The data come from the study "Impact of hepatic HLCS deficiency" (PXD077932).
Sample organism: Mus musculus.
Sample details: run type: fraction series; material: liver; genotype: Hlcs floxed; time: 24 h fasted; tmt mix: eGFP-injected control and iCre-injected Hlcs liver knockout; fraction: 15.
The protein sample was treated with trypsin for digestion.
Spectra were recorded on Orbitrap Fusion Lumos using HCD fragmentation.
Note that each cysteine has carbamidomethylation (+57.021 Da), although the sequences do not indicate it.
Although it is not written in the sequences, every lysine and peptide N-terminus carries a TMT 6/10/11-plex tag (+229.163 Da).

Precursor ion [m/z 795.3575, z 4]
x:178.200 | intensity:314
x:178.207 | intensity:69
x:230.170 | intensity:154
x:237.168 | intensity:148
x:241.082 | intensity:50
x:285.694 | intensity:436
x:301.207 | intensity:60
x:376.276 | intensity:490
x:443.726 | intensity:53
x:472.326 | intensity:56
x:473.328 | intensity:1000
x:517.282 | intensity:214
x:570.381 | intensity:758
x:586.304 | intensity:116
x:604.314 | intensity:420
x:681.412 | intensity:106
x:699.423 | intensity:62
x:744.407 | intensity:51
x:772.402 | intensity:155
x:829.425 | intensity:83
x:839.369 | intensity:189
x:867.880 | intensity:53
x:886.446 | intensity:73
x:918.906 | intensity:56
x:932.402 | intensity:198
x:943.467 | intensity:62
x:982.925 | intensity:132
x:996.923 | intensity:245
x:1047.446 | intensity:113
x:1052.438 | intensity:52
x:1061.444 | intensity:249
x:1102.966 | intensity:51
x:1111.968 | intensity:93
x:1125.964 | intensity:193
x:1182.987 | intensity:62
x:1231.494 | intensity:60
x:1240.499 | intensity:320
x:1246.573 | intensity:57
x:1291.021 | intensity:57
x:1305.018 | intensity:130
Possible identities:
  ASESPAGGGSSECRDGEEEENDEPPK (secure, 99%)
Mods: only the fixed ones | Elemental formula: C121[13C]8H202N34[15N]2O55S | Calculated monoisotopic mass: 3177.4046 Da | Precursor mass error: -1.2 ppm | Matched intensity: 86% | Protein match: Nuclear pore complex protein Nup50 (Nup50, Q9JIH2) | Location: 319-344 | Protein's organism: Mus musculus | Neutral mass: 3177.401 Da | Stretches of unproven order: S2-E3, P5-A6, S10-E12, C13-D15
What each peak is: 230.170 (intact tag), 237.168 (y(2)^2), 285.694 (y(3)^2), 301.207 (b(1)), 376.276 (y(1)), 473.328 (y(2)), 517.282 (b(3)), 570.381 (y(3)), 586.304 (b(4)-H2O), 604.314 (b(4)), 681.412 (y(4)-H2O), 699.423 (y(4)), 744.407 (a(6)), 772.402 (b(6)), 829.425 (b(7)), 839.369 (b(15)^2), 867.880 (b(16)^2), 886.446 (b(8)), 932.402 (b(17)^2), 943.467 (b(9)), 996.923 (b(18)^2), 1052.438 (b(19)-H2O^2), 1061.444 (b(19)^2), 1125.964 (b(20)^2), 1182.987 (b(21)^2), 1231.494 (b(22)-H2O^2), 1240.499 (b(22)^2), 1246.573 (b(12)), 1305.018 (b(23)^2)